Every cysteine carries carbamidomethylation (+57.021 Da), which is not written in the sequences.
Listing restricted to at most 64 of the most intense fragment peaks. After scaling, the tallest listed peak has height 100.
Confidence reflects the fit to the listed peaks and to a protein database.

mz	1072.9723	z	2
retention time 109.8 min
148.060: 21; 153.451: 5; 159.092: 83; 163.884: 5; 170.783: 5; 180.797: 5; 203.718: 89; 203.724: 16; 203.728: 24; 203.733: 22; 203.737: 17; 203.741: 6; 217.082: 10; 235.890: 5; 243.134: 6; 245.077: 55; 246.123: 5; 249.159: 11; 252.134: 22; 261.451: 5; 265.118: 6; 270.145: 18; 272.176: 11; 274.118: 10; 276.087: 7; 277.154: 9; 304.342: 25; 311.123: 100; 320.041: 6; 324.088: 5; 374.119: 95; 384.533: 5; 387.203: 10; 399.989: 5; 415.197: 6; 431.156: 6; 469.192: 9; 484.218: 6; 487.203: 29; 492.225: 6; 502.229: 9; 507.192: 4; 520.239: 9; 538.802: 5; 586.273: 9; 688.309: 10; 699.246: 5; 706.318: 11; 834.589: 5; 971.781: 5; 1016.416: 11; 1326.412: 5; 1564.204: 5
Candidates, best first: {"DEELVDWEPATYSWIYE": "90%"}
Precursor mass error: +1.8 ppm | Matched intensity: 62% | Neutral mass: 2143.930 Da
Fragment matches: y1 = 148.06, immonium W = 159.09, a2 = 217.08, internal-EL = 243.13, b2 = 245.08, internal-SW-CO = 246.12, internal-IY-CO = 249.16, internal-PAT-H2O = 252.13, internal-TY = 265.12, internal-PAT = 270.15, internal-SW = 274.12, internal-IY = 277.15, y2 = 311.12, b3 = 374.12, internal-SWI = 387.20, internal-DWE = 431.16, b4-H2O = 469.19, internal-WEPA = 484.22, b4 = 487.20, internal-PATYS = 520.24, b5 = 586.27, internal-PATYSW = 706.32, b8 = 1016.42

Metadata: Proteolytic enzyme: trypsin. The mass spectrometer was Q Exactive.